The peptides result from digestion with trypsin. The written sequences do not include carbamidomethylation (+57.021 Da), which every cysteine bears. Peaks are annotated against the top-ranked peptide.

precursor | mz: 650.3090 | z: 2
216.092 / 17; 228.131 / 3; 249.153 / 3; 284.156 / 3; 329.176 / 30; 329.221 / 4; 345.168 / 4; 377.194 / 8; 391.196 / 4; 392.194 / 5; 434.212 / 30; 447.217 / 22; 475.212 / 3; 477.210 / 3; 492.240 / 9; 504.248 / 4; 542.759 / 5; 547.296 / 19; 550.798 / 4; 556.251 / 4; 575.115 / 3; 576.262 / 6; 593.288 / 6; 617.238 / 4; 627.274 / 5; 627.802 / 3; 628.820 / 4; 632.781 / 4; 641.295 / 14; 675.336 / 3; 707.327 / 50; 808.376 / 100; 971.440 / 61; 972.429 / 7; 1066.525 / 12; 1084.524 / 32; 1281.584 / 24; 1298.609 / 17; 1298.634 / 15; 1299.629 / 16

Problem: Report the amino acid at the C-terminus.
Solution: It is arginine (R).

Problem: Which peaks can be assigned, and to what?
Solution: 377.19 is y3; 434.21 is y4; 547.30 is y5; 707.33 is y6; 808.38 is y7; 971.44 is y8; 1084.52 is y9; 542.76 is y9^2; 329.18 is b3; 492.24 is b4; 593.29 is b5; 477.21 is y8-18^2; 1066.53 is y9-18; 475.21 is b4-17; 576.26 is b5-17; 641.30 is parent-18^2; 228.13 is internal-NL; 391.20 is internal-NLY

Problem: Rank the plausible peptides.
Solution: TNLYTCLGAMR
P(correct): 99%

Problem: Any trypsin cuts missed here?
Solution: No.